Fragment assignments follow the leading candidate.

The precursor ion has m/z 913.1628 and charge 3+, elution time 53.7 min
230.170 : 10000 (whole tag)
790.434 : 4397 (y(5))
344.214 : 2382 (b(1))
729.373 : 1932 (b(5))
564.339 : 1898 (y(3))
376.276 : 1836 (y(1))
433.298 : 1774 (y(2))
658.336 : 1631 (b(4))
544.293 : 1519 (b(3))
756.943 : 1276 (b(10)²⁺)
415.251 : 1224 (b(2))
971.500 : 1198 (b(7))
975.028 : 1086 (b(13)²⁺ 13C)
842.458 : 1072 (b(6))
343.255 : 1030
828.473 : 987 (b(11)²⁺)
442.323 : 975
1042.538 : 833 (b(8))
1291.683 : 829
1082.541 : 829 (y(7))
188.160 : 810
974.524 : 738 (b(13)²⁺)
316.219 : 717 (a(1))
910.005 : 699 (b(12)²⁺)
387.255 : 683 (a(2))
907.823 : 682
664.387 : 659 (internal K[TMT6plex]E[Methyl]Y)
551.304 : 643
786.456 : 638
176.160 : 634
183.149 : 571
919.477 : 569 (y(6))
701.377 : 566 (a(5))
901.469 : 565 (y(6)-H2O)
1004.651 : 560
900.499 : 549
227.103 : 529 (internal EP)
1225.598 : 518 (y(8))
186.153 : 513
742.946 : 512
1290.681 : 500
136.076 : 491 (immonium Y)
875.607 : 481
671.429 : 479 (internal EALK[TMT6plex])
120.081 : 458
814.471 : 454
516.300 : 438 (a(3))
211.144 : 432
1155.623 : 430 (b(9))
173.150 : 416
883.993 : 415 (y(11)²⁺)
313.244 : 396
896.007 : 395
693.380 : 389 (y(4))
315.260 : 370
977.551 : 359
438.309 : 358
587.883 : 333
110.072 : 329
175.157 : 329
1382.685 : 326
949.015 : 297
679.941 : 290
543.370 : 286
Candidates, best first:
* [TMT6plex]-NAENAIEALK[TMT6plex]E[Methyl]YEPEMGK[TMT6plex] (confidence 0.90)
Modified residues: a TMT 6/10/11-plex tag on the N-terminus, a TMT 6/10/11-plex tag on K10, methylation on E11 and a TMT 6/10/11-plex tag on K18; Chemical formula: C112[13C]12H200N25[15N]3O38S; Calculated mass: 2736.4613 Da; Precursor mass error: +1.9 ppm; Cleavages seen: 17 of 17; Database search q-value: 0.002

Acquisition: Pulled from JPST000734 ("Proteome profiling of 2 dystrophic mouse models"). Taxonomy: Mus musculus. The sample: strain: C57BL/6 background; material: tibialis anterior muscle; health: mixed: healthy and Duchenne muscular dystrophy models; time: 16 weeks of age; multiplexed genotypes: wild type, mdx, mdx52 (3 mice each); fraction: IEF fraction 51. The proteins underwent trypsin digestion. How were the spectra acquired? On Q Exactive, using HCD.